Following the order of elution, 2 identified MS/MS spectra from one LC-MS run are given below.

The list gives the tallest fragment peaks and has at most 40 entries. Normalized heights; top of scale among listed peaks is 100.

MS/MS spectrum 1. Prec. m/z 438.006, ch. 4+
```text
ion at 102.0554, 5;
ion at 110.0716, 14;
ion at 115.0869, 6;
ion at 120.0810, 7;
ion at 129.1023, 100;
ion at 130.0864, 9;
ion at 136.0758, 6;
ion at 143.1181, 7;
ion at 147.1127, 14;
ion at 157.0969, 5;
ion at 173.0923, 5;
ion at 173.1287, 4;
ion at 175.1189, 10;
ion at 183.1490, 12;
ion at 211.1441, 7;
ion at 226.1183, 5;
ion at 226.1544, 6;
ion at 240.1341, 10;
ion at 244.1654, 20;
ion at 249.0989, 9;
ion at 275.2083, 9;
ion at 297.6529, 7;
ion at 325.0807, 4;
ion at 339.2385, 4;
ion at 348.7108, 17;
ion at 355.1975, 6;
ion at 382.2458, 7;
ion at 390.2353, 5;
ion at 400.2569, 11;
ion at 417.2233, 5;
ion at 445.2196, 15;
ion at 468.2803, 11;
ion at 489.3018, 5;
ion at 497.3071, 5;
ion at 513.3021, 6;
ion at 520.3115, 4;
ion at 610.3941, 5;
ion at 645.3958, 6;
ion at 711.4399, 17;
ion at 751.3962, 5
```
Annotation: {"147.1127": "y1 +K", "275.2083": "y2 +K", "390.2353": "y3 +D", "489.3018": "y4 +V", "645.3958": "y6 +GV", "513.3021": "y10(2+)", "129.1023": "y1-H2O", "130.0864": "y1-NH3", "297.6529": "b5-NH3(2+)"}
Match: DRKNPLPPSVGVVDKK
Est. probability: 90%

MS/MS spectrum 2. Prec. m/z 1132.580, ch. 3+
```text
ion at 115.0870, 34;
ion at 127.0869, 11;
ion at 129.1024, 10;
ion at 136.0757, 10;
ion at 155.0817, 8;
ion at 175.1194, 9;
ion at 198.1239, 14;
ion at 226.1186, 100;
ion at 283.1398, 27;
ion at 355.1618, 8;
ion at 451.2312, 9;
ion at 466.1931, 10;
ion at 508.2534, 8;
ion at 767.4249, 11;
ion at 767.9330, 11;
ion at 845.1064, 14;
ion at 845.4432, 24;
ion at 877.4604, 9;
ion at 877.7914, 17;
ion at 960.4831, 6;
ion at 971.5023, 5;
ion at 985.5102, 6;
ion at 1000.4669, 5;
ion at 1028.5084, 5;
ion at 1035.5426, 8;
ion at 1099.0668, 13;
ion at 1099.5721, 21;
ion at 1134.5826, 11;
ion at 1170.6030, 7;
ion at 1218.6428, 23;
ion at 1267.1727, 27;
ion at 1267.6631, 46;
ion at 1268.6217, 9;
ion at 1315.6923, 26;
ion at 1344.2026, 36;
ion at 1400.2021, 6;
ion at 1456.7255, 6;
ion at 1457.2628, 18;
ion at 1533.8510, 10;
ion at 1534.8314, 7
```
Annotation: {"175.1194": "y1 +R", "1533.8510": "y16", "767.4249": "y16(2+)", "985.5102": "y20(2+)", "1099.0668": "y23(2+) +GAV", "1134.5826": "y24(2+) +A", "1218.6428": "y26(2+) +PA", "1267.1727": "y27(2+) +P", "1315.6923": "y28(2+) +P", "1344.2026": "y29(2+) +G", "355.1618": "b3 +QEP", "971.5023": "y11-NH3", "1028.5084": "y12-NH3", "466.1931": "b4-NH3", "283.1398": "int. PQG", "451.2312": "int. PQPQ", "508.2534": "int. PQPQG", "136.0757": "Imm-Y", "767.9330": "y16(2+) iso1", "1099.5721": "y23(2+) iso1"}
Match: QEPQPQGPPPAAGAVASYDYLVIGGGSGGLASARR isolated at M+1
Est. probability: 85%

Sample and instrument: organism=Homo sapiens. Recorded for this sample: material: peripheral blood mononuclear cells; treatment: inflammatory stimulation plus dexamethasone; extract: cytoplasmic proteins. Protease used: trypsin. Fragmentation was done with HCD.